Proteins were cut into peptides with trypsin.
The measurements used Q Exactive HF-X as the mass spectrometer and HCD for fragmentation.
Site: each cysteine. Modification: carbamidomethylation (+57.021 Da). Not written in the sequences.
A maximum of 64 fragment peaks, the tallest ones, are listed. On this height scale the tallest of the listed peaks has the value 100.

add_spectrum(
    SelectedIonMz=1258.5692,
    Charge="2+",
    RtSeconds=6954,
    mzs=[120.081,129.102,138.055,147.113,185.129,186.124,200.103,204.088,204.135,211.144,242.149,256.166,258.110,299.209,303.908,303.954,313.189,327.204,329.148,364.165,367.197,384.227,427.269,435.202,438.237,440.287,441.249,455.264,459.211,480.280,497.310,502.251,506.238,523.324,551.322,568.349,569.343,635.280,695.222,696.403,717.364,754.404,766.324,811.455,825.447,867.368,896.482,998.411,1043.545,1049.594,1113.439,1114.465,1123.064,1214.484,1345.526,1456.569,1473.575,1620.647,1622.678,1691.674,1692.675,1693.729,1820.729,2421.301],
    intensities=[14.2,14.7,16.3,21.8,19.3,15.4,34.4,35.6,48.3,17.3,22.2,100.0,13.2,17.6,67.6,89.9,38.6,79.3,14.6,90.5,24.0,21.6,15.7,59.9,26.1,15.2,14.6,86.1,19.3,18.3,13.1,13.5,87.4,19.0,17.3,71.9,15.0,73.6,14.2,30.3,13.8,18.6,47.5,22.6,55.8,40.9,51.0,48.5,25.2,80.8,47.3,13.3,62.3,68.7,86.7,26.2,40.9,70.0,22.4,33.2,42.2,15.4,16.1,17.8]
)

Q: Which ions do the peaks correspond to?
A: 120.081 Imm-F, 129.102 y1-H2O, 147.113 y1, 185.129 internal AL, 186.124 y2-H2O, 200.103 internal AQ, 204.135 y2, 242.149 internal QL, 256.166 b3, 258.110 internal QE, 299.209 a4, 313.189 internal LAQ, 327.204 b4, 329.148 internal QEA, 364.165 y3, 384.227 internal ALAQ, 427.269 a5, 435.202 y4, 438.237 b5-NH3, 441.249 internal AQLQ, 455.264 b5, 506.238 y5, 551.322 b6-NH3, 568.349 b6, 635.280 y6, 696.403 b7, 766.324 y7, 825.447 b8, 867.368 y8, 896.482 b9, 998.411 y9, 1043.545 b10, 1113.439 y10, 1214.484 y11, 1345.526 y12, 1456.569 y13-NH3, 1473.575 y13, 1620.647 y14, 1691.674 y15, 1692.675 y15 isotope, 1820.729 y16

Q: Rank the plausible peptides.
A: AALAQLQEAFQMTDMTMEAACGK
Reliability: almost certain

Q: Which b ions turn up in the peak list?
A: b3, b4, b5, b6, b7, b8, b9 and b10.

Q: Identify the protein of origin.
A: Perilipin-4 (Plin4, O88492), residues 1256 to 1278.